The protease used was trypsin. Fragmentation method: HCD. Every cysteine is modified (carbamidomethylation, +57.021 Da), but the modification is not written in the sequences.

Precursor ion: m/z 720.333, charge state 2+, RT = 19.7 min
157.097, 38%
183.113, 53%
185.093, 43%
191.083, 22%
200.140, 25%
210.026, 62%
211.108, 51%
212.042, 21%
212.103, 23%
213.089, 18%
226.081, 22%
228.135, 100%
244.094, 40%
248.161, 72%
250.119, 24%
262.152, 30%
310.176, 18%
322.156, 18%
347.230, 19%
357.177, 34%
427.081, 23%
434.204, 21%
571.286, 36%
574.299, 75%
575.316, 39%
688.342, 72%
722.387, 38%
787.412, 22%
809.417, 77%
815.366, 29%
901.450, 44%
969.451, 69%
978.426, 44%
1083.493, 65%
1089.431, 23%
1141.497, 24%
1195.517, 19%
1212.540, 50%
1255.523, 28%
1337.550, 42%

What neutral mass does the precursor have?
1438.651 Da, found by subtracting 1.00728 from the m/z and multiplying the difference by 2.

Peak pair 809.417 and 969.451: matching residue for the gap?
The gap equals 160.034 and corresponds to cysteine (C) with carbamidomethylation, which has a residue mass of 160.031.

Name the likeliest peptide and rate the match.
  LNENCSFNNVTK - 0.99

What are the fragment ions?
248.161 y2+ | 347.230 y3+ | 575.316 y5+ | 722.387 y6+ | 809.417 y7+ | 969.451 y8+ | 1083.493 y9+ | 1212.540 y10+ | 228.135 b2+ | 357.177 b3+ | 1195.517 y10-NH3+ | 211.108 b2-NH3+ | 200.140 a2+ | 226.081 int NE-H2O | 244.094 int NE

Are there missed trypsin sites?
No missed sites.

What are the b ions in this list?
b2 and b3.